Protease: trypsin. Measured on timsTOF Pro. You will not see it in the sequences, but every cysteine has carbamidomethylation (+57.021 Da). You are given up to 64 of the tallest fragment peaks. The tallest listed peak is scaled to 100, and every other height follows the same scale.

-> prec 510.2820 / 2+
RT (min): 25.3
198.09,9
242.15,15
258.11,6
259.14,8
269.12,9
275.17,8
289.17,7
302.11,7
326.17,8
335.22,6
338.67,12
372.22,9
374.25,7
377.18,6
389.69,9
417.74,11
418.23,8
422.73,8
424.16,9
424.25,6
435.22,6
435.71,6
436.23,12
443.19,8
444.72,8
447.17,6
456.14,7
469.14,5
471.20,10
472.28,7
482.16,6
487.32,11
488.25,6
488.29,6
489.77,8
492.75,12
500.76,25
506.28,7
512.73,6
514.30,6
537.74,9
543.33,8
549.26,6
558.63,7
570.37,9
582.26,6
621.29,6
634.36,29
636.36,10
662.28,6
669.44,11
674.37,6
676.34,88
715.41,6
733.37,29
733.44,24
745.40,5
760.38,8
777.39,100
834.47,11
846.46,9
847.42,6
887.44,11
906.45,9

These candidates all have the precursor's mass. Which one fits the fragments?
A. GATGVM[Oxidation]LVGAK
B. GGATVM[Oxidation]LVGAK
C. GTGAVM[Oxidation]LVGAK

B. b and y ion matches: 6 for A, 8 for B and 6 for C.

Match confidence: 99%
Assignments:
  269.12 b4-H2O
  275.17 y3
  374.25 y4
  417.74 y8(2+)
  487.32 y5
  634.36 y6
  669.44 y7-CH4SO
  733.44 y7
  745.40 b8
  834.47 y8